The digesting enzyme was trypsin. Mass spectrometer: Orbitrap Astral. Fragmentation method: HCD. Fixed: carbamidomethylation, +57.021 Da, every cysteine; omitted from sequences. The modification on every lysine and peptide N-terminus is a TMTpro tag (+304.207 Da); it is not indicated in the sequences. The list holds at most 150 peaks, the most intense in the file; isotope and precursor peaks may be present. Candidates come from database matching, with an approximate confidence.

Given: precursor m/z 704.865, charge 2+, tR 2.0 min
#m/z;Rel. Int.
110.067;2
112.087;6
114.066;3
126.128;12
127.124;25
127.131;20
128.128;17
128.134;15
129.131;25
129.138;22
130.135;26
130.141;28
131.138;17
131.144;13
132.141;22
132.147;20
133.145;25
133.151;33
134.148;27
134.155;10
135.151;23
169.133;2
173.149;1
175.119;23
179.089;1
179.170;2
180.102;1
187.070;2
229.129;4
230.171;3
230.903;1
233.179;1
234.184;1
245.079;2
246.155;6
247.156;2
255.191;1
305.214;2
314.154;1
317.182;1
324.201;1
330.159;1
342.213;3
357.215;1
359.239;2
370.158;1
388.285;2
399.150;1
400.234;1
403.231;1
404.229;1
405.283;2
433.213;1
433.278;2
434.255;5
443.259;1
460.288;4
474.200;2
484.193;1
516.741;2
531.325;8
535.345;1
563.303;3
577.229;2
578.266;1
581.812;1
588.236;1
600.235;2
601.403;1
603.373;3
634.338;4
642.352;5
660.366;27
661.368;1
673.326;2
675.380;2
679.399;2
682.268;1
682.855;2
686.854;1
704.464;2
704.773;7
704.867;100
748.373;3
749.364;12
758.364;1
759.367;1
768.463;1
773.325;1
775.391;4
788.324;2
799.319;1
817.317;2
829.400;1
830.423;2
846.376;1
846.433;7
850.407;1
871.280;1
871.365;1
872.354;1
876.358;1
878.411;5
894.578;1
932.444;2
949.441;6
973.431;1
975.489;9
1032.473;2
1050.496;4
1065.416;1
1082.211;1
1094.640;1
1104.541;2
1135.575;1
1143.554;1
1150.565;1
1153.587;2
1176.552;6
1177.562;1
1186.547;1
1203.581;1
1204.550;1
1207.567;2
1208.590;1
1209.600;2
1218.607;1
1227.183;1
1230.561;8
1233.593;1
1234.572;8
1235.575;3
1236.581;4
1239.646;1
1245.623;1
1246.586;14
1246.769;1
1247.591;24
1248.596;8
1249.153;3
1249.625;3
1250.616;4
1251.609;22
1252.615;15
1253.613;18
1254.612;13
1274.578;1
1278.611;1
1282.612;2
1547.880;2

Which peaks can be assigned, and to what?
175.119 y1+, 246.155 y2+, 359.239 y3+, 460.288 y4+, 531.325 y5+, 660.366 y6+, 775.391 y7+, 846.433 y8+, 975.489 y9+, 434.255 b1+, 563.303 b2+, 634.338 b3+, 749.364 b4+, 878.411 b5+, 949.441 b6+, 1050.496 b7+, 229.129 y2-NH3+, 342.213 y3-NH3+, 443.259 y4-NH3+, 642.352 y6-H2O+, 758.364 y7-NH3+, 829.400 y8-NH3+, 1032.473 b7-H2O+, 850.407 a5+, 704.867 parent++, 357.215 internal ATLA, 112.087 immonium R-NH3, 305.214 intact tag, 126.128 reporter, 127.124 reporter, 127.131 reporter, 128.128 reporter, 128.134 reporter, 129.131 reporter, 129.138 reporter, 130.135 reporter, 130.141 reporter, 131.138 reporter, 131.144 reporter, 132.141 reporter, 132.147 reporter, 133.145 reporter, 133.151 reporter, 134.148 reporter, 134.155 reporter, 135.151 reporter, 247.156 y2+ isotope, 661.368 y6+ isotope

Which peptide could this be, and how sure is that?
Q(deam)EADEATLAR
Conf.: firm, 99%

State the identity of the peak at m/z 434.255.
Peak at m/z 434.255, assigned b1+: the first residue (Q), charge 1+.

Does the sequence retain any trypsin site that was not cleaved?
None.